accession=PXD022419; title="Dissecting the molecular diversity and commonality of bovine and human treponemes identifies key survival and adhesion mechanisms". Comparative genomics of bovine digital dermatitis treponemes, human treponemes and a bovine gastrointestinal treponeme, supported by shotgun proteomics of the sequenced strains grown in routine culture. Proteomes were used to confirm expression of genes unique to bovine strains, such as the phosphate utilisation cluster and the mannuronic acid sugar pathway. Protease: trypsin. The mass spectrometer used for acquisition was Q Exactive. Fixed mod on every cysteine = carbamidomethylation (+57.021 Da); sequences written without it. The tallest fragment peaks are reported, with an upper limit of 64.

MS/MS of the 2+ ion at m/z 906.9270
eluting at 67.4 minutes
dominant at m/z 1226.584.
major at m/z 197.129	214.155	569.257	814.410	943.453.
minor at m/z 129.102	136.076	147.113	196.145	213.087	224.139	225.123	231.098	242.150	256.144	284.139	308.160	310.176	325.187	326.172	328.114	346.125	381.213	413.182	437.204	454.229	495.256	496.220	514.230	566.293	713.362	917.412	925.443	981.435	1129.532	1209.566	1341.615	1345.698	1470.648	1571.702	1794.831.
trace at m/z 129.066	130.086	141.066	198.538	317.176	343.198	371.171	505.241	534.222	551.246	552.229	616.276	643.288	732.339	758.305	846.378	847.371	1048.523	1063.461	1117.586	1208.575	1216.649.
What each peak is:
147.113	y1
310.176	y2
381.213	y3
495.256	y4
566.293	y5
713.362	y6
814.410	y7
943.453	y8
1129.532	y9
1226.584	y10
1341.615	y11
1470.648	y12
1571.702	y13
242.150	b2
343.198	b3
129.102	y1-H2O
130.086	y1-NH3
925.443	y8-H2O
1208.575	y10-H2O
1209.566	y10-NH3
224.139	b2-H2O
225.123	b2-NH3
325.187	b3-H2O
326.172	b3-NH3
454.229	b4-H2O
569.257	b5-H2O
981.435	b8-H2O
214.155	a2
213.087	internal DP
231.098	internal TE
256.144	internal PW-CO
284.139	internal PW
328.114	internal TED-H2O
346.125	internal TED
413.182	internal PWE
514.230	internal PWET
732.339	internal PWETFA
136.076	immonium Y
Sequence: QLTEDPWETFANAYK (99%)
Monoisotopic mass: 1811.8366 Da | Explained intensity: 78% | Bond coverage: 13 of 14 | Neutral mass: 1811.839 Da | Stretches of unproven order: Q1-L2